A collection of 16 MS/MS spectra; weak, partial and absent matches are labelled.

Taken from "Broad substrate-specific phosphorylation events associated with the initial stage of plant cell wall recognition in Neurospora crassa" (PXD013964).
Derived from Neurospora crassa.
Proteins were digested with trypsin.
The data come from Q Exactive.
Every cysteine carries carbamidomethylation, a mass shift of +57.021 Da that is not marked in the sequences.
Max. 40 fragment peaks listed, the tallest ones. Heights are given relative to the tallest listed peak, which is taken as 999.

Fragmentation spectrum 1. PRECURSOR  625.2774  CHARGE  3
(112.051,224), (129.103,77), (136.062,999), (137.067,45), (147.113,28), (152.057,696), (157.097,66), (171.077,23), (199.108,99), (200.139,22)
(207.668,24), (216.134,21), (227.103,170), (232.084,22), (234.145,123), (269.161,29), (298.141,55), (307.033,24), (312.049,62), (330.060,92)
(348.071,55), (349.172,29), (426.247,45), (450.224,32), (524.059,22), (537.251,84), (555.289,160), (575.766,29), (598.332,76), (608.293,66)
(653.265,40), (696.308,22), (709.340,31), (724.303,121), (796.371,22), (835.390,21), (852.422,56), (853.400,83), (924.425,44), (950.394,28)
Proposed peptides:
1. RTVS[+79.9663]EAPEAGSTASTDSK, 60%
2. RT[+79.9663]VSEAPEAGSTASTDSK, 35%
Annotation for the first candidate: [(129.103, "y1-H2O"), (147.113, "y1"), (216.134, "y2-H2O"), (234.145, "y2"), (298.141, "internal-EAP"), (349.172, "y3"), (426.247, "b4-H3PO4"), (450.224, "y4"), (537.251, "y5"), (555.289, "b5-H3PO4"), (575.766, "y12 2+"), (608.293, "y6"), (653.265, "b5"), (696.308, "a6"), (709.340, "y7"), (724.303, "b6"), (796.371, "y8"), (835.390, "y9-H2O"), (852.422, "b8-H3PO4"), (853.400, "y9"), (924.425, "y10"), (950.394, "b8")]

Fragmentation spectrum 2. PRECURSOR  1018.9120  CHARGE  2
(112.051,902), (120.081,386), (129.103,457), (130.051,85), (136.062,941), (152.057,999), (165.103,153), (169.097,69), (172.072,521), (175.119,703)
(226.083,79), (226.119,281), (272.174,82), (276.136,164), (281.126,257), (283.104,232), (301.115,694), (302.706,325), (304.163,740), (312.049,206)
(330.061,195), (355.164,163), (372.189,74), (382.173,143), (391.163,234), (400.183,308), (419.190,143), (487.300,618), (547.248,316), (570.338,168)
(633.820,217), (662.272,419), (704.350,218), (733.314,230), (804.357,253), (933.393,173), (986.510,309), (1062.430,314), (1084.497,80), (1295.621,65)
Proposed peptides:
1. FQDPS[+79.9663]SPNPSTMT[+79.9663]PSKR, 60%
2. FQDPSS[+79.9663]PNPSTMT[+79.9663]PSKR, 25%
Annotation for the first candidate: [(120.081, "imm F"), (175.119, "y1"), (276.136, "b2"), (391.163, "b3"), (400.183, "internal-NPST"), (487.300, "y4"), (570.338, "y5-H3PO4"), (986.510, "y9-H3PO4"), (1084.497, "y9")]

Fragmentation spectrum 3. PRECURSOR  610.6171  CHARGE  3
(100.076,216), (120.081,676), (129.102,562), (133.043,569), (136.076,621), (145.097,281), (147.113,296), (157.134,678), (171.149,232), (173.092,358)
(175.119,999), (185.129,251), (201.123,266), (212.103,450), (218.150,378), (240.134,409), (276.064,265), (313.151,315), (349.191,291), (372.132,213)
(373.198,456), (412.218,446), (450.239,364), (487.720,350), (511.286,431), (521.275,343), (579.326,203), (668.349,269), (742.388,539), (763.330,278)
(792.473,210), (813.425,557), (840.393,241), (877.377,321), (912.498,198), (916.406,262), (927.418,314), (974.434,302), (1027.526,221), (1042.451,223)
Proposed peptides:
1. ATGTVVVCDSGDFATMAK, 99%
Annotation: [(120.081, "imm F"), (129.102, "y1-H2O"), (133.043, "imm C(cam)"), (145.097, "a2"), (147.113, "y1"), (173.092, "b2"), (201.123, "y2-NH3"), (212.103, "b3-H2O"), (218.150, "y2"), (276.064, "internal-CD"), (313.151, "b4-H2O"), (349.191, "y3"), (412.218, "b5-H2O"), (450.239, "y4"), (511.286, "b6-H2O"), (521.275, "y5"), (668.349, "y6"), (840.393, "y8"), (927.418, "y9"), (1042.451, "y10")]

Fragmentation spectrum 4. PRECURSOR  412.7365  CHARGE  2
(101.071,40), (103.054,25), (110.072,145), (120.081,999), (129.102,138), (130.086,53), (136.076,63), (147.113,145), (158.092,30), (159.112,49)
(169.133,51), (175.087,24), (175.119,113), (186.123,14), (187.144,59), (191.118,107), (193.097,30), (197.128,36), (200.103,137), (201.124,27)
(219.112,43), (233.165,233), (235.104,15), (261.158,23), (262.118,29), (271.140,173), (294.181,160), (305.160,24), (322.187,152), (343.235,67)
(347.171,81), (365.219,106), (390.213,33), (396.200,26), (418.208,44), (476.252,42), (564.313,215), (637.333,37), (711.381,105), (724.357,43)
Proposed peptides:
1. LFAQAFK, 99%
Annotation: [(101.071, "imm Q"), (120.081, "imm F"), (129.102, "y1-H2O"), (130.086, "y1-NH3"), (147.113, "y1"), (191.118, "internal-FA-CO"), (200.103, "internal-AQ"), (219.112, "internal-FA"), (233.165, "a2"), (261.158, "b2"), (271.140, "internal-AQA"), (294.181, "y2"), (347.171, "internal-FAQ"), (365.219, "y3"), (418.208, "internal-FAQA"), (476.252, "y4-NH3"), (564.313, "y5"), (711.381, "y6")]

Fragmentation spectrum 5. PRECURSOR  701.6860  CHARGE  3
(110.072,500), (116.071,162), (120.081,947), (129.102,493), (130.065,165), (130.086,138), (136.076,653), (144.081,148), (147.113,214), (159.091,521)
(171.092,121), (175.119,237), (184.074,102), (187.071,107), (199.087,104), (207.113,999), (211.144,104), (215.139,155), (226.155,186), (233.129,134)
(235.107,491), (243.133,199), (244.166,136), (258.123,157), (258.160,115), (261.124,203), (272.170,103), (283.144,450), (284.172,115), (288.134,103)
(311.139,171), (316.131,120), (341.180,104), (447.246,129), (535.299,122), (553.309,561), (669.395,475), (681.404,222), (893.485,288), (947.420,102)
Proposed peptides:
1. SFIEWVGEFDPKDPATHK, 90%
Annotation: [(110.072, "imm H"), (120.081, "imm F"), (129.102, "y1-H2O"), (130.086, "y1-NH3"), (147.113, "y1"), (159.091, "imm W"), (187.071, "internal-GE"), (207.113, "a2"), (215.139, "internal-IE-CO"), (226.155, "internal-PK"), (235.107, "b2"), (243.133, "internal-IE"), (284.172, "y2"), (288.134, "internal-EW-CO"), (316.131, "internal-EW"), (341.180, "internal-DPK"), (447.246, "y8 2+"), (535.299, "y5-H2O"), (553.309, "y5"), (893.485, "y8")]

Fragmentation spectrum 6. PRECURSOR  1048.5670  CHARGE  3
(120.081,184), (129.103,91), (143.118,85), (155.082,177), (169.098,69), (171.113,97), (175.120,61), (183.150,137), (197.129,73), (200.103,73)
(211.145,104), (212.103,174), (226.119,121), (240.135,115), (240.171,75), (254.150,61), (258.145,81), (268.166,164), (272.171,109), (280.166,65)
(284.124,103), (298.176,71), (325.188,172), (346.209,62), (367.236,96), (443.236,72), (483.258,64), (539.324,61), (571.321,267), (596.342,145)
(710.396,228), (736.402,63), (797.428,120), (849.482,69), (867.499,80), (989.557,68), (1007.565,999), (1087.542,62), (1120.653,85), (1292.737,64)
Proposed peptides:
1. VATPNISALPLSPGS[+79.9663]PGIVTAIPLSPAVGNPR, 45%
2. VATPNISALPLS[+79.9663]PGSPGIVTAIPLSPAVGNPR, 45%
Annotation for the first candidate: [(143.118, "a2"), (155.082, "internal-PG"), (169.098, "internal-PA"), (171.113, "b2"), (175.120, "y1"), (183.150, "internal-LP-CO"), (211.145, "internal-LP"), (212.103, "internal-PN"), (254.150, "b3-H2O"), (268.166, "internal-PGI"), (272.171, "y2"), (280.166, "internal-PLS-H2O"), (298.176, "internal-PLS"), (325.188, "internal-PNI"), (367.236, "internal-PGIV"), (443.236, "y4"), (483.258, "b5"), (539.324, "internal-PGIVTA"), (596.342, "b6"), (710.396, "y7"), (736.402, "b8-H2O"), (797.428, "y8"), (849.482, "b9-H2O"), (867.499, "b9"), (989.557, "y10-H2O"), (1007.565, "y10"), (1120.653, "y11"), (1292.737, "y13")]

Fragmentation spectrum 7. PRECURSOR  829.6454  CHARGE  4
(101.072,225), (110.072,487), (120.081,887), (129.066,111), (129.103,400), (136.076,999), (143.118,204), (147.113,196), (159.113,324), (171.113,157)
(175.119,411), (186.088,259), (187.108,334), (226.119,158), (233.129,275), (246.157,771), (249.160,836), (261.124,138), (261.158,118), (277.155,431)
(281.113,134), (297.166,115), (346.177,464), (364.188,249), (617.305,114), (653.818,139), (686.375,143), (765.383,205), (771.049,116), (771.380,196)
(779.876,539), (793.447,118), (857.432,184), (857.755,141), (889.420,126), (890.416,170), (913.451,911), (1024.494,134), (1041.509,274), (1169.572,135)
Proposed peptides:
1. IYSVGQPYPPRLS[+79.9663]PDTSAHQQPAQQQDAR, 65%
2. IYSVGQPY[+79.9663]PPRLSPDTSAHQQPAQQQDAR, 20%
Annotation for the first candidate: [(101.072, "imm Q"), (110.072, "imm H"), (136.076, "imm Y"), (159.113, "internal-SV-CO"), (175.119, "y1"), (186.088, "internal-GQ"), (187.108, "internal-SV"), (226.119, "internal-QP"), (233.129, "internal-PY-CO"), (246.157, "y2"), (249.160, "a2"), (261.124, "internal-PY"), (277.155, "b2"), (346.177, "b3-H2O"), (364.188, "b3"), (617.305, "y5"), (653.818, "y11 2+"), (686.375, "b12 2+"), (889.420, "y16 2+"), (913.451, "y8"), (1024.494, "y9-NH3"), (1041.509, "y9"), (1169.572, "y10")]

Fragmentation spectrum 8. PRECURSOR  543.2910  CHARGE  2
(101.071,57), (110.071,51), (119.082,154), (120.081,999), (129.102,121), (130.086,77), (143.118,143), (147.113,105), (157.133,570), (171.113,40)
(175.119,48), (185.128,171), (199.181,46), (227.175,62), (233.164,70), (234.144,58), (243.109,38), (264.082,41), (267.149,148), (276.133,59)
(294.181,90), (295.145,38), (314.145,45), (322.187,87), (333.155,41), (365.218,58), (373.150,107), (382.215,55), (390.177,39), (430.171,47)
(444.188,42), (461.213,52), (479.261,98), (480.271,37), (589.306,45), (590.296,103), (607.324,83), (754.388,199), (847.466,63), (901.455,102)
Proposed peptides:
1. ALFFQNAFK, 99%
Annotation: [(101.071, "imm Q"), (120.081, "imm F"), (129.102, "y1-H2O"), (130.086, "y1-NH3"), (147.113, "y1"), (157.133, "a2"), (185.128, "b2"), (243.109, "internal-QN"), (267.149, "internal-FF-CO"), (276.133, "internal-FQ"), (294.181, "y2"), (295.145, "internal-FF"), (314.145, "internal-QNA"), (333.155, "internal-NAF"), (365.218, "y3"), (390.177, "internal-FQN"), (461.213, "internal-FQNA"), (479.261, "b4"), (590.296, "b5-NH3"), (607.324, "b5"), (754.388, "y6"), (901.455, "y7")]

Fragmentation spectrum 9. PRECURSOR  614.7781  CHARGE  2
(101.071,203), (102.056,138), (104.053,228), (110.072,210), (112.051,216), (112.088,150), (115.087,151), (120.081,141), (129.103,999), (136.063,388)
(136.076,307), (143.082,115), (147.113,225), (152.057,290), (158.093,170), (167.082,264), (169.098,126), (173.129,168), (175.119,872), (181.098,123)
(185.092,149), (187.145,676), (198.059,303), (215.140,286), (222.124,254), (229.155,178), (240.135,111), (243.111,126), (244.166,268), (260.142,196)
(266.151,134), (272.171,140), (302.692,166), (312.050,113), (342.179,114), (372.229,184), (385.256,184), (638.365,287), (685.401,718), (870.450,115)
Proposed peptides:
1. TIMM[+15.9949]PSS[+79.9663]PIR, 55%
2. TIMM[+15.9949]PS[+79.9663]SPIR, 30%
3. TIM[+15.9949]MPS[+79.9663]SPIR, 5%
Annotation for the first candidate: [(104.053, "imm M"), (112.088, "imm R-NH3"), (158.093, "y1-NH3"), (175.119, "y1"), (187.145, "a2"), (215.140, "b2"), (385.256, "y3"), (638.365, "y6-H3PO4")]

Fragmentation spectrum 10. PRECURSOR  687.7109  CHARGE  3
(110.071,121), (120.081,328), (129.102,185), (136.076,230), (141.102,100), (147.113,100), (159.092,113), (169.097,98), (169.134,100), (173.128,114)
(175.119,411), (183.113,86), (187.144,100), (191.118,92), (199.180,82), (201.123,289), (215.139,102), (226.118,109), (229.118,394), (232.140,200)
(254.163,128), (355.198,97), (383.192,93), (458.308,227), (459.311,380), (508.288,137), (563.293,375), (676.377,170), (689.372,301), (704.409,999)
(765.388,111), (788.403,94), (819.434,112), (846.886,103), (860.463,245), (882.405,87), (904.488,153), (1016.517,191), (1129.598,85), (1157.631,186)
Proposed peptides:
1. IDIPRPPDPQLDPVGYLR, 90%
Annotation: [(136.076, "imm Y"), (175.119, "y1"), (201.123, "a2"), (226.118, "internal-PQ"), (229.118, "b2"), (254.163, "internal-PR"), (508.288, "y4"), (563.293, "internal-PRPPD"), (704.409, "y6"), (819.434, "y7"), (860.463, "y15 2+"), (904.488, "b8"), (1129.598, "b10"), (1157.631, "y10")]

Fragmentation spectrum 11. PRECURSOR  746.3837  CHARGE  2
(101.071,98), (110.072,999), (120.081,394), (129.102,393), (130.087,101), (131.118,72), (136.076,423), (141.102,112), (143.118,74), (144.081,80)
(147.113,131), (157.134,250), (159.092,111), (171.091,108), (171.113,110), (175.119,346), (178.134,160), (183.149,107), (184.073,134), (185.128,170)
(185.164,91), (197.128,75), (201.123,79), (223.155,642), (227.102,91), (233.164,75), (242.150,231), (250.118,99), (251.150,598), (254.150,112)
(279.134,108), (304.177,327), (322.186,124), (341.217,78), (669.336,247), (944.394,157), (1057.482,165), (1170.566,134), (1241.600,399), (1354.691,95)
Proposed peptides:
1. HLALLCDVMTYR, 90%
Annotation: [(110.072, "imm H"), (136.076, "imm Y"), (157.134, "internal-LA-CO"), (175.119, "y1"), (185.128, "internal-LA"), (223.155, "a2"), (251.150, "b2"), (304.177, "b3-H2O"), (322.186, "b3"), (669.336, "y5"), (944.394, "y7"), (1057.482, "y8"), (1170.566, "y9"), (1241.600, "y10"), (1354.691, "y11")]

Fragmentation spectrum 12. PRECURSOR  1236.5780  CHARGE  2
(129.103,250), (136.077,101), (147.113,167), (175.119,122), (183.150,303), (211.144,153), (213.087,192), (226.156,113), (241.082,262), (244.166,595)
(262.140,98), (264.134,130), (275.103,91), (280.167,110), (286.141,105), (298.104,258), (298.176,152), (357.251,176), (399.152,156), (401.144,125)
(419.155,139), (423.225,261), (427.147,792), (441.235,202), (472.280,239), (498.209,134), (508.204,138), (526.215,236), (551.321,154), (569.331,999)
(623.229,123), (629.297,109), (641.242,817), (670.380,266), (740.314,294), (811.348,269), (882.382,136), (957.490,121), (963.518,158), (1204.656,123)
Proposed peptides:
1. QYGSPLSSSSLS[+79.9663]QLTADTPPLDK, 40%
2. QYGSPLSSSS[+79.9663]LSQLTADTPPLDK, 20%
3. QYGSPLSSS[+79.9663]SLSQLTADTPPLDK, 10%
4. QYGSPLSS[+79.9663]SSLSQLTADTPPLDK, 10%
Annotation for the first candidate: [(129.103, "y1-H2O"), (136.077, "imm Y"), (147.113, "y1"), (262.140, "y2"), (264.134, "a2"), (275.103, "b2-NH3"), (280.167, "internal-SPL-H2O"), (298.176, "internal-SPL"), (419.155, "b4-NH3"), (423.225, "internal-PPLD"), (472.280, "y4"), (551.321, "y5-H2O"), (569.331, "y5"), (629.297, "b6-NH3"), (670.380, "y6"), (957.490, "y9")]

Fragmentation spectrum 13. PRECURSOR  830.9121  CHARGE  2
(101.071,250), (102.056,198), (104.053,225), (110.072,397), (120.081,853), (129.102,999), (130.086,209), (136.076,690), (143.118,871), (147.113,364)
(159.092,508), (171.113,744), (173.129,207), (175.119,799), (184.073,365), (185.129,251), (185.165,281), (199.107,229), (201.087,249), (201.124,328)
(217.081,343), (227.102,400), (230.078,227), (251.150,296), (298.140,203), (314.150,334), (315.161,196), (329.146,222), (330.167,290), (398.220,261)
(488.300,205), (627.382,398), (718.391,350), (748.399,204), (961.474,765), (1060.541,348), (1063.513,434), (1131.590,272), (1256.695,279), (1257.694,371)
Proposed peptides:
1. TDLAEAVGADLAVMER, 90%
Annotation: [(102.056, "imm E"), (104.053, "imm M"), (175.119, "y1"), (217.081, "b2"), (330.167, "b3"), (718.391, "y6"), (961.474, "y9"), (1060.541, "y10"), (1131.590, "y11")]

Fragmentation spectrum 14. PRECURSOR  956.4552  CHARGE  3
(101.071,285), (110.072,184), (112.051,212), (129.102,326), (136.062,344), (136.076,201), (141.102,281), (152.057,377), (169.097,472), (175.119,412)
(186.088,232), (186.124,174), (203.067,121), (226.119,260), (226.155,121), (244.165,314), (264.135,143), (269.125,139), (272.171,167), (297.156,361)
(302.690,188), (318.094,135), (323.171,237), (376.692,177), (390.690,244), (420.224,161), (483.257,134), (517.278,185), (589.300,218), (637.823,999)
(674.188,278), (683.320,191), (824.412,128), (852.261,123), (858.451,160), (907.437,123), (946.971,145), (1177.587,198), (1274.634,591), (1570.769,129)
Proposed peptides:
1. LPSANMS[+79.9663]PPPPQPAQPPQQQQQQHR, 85%
Annotation: [(101.071, "imm Q"), (110.072, "imm H"), (175.119, "y1"), (297.156, "internal-QPA"), (323.171, "internal-PPQ"), (420.224, "internal-PPPQ"), (483.257, "b5"), (517.278, "internal-PPPPQ"), (589.300, "y9 2+"), (637.823, "y10 2+"), (683.320, "b7-H3PO4"), (824.412, "y6"), (946.971, "y16 2+"), (1177.587, "y9"), (1274.634, "y10"), (1570.769, "y13")]

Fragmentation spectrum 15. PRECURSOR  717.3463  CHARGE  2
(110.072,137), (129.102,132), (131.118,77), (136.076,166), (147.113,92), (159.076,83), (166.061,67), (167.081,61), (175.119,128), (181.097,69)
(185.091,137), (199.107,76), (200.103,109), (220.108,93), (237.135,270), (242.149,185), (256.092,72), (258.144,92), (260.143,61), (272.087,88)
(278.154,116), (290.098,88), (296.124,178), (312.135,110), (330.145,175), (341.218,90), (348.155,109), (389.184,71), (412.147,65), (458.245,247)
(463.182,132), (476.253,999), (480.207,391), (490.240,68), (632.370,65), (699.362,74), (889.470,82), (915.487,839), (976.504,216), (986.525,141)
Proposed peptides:
1. SSDSAAPGESVATVR, 90%
Annotation: [(175.119, "y1"), (258.144, "internal-SVA"), (272.087, "b3-H2O"), (290.098, "b3"), (458.245, "y9 2+"), (632.370, "y6"), (915.487, "y9"), (986.525, "y10")]

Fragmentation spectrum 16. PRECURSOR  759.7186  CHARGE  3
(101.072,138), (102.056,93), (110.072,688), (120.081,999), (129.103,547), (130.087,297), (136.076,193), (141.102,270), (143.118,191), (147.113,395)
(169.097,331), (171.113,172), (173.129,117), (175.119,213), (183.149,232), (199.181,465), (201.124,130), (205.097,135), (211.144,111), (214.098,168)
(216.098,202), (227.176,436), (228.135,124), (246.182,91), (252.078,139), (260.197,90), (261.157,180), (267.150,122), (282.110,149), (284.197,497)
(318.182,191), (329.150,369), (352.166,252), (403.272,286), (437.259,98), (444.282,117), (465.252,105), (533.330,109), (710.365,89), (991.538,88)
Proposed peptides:
1. SQSLEGLSDQQIEETVSSLVK, 90%
Annotation: [(101.072, "imm Q"), (102.056, "imm E"), (129.103, "y1-H2O"), (130.087, "y1-NH3"), (147.113, "y1"), (216.098, "b2"), (246.182, "y2"), (533.330, "y5"), (991.538, "y9")]